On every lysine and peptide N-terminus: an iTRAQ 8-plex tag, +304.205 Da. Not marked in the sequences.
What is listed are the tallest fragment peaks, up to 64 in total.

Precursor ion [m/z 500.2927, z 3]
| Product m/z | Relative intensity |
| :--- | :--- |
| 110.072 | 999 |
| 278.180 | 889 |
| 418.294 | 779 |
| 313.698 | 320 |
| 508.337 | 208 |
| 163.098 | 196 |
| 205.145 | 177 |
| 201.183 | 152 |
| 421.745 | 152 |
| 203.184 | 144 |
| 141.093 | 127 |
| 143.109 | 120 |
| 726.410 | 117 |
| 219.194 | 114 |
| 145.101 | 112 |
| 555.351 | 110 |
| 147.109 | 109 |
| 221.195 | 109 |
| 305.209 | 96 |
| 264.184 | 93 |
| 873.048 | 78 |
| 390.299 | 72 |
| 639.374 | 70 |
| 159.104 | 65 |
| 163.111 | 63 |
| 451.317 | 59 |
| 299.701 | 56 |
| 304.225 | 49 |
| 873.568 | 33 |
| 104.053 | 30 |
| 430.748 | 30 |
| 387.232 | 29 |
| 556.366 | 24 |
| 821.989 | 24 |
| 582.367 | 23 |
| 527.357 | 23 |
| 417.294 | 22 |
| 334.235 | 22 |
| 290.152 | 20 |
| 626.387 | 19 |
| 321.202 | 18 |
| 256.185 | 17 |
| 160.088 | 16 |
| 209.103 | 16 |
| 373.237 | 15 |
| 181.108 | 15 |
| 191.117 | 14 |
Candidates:
1. LHAFSMGK	0.99
Modifications: only the fixed ones; Calculated monoisotopic mass: 1497.8587 Da; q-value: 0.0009; Precursor neutral mass: 1497.856 Da; Order not fixed by the main ion series: none
Marked peaks: imm(M) (104.053); imm(H) (110.072); HA-CO internal (181.108); HA internal (209.103); b2++ (278.180); tag ion (305.209); b3++ (313.698); b4++ (387.232); a1+ (390.299); b1+ (418.294); b5-H2O++ (421.745); b5++ (430.748); y1+ (451.317); y2+ (508.337); a2+ (527.357); b2+ (555.351); b3+ (626.387); y3+ (639.374); y4+ (726.410)

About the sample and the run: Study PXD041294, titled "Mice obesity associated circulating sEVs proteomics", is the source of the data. The study asks how obesity changes the protein cargo of circulating small extracellular vesicles (sEVs) and how this affects breast cancer. Plasma sEVs from C57BL/6 mice fed a high fat diet or a matched control diet (4 female and 4 male each) were profiled by iTRAQ 8-plex quantitative proteomics, with all groups pooled into one labelled mixture. Proteolytic enzyme: trypsin. The instrument was Q Exactive.